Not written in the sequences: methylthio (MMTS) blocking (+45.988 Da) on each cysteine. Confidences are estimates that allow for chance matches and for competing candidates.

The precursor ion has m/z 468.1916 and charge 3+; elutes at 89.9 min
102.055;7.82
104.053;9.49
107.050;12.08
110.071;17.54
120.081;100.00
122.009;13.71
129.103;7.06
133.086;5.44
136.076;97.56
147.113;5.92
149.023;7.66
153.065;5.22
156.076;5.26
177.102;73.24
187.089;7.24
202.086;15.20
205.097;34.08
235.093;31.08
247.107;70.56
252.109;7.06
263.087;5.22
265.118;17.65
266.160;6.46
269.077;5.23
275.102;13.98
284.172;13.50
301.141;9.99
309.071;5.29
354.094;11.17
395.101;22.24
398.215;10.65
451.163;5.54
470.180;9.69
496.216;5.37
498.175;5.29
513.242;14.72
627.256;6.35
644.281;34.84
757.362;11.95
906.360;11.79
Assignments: Imm-F 120.081; Imm-Y 136.076; int(GF-CO) 177.102; y5 644.281; int(GF) 205.097; int(CI-CO) 235.093; a2 265.118; Imm-H 110.071; y4 513.242; b2-H2O 275.102; y2 284.172; y6 757.362; y7 906.360; int(GFC) 354.094; y3 398.215; Imm-M 104.053; a1 102.055; y1-H2O 129.103; int(NH) 252.109; y2-H2O 266.160; y5-NH3 627.256; y1 147.113; y4-NH3 496.216; int(MDNH) 498.175; int(CI) 263.087
Best match: EYGFCIMDNHK, 99%
Monoisotopic mass: 1401.5516 Da; Mass error: +1.0 ppm; Explained intensity: 74%; Bonds covered: 7 of 10; Neutral mass: 1401.553 Da; Order not fixed by the main ion series: E1-F4

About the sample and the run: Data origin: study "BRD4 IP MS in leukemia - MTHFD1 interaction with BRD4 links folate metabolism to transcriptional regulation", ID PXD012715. organism=Homo sapiens. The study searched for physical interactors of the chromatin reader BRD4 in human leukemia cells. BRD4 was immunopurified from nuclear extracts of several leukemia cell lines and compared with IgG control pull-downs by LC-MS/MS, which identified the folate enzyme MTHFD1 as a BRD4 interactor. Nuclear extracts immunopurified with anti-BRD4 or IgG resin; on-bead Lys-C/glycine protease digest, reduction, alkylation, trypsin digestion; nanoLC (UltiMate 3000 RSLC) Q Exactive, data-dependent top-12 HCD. Conditions of this sample: material: nuclear extract of leukemia cells; treatment: IgG control pull-down; extract: BRD4 immunopurification, on-bead digest. The protease used was trypsin. Mass spectrometer: Q Exactive. Fragmentation method: HCD.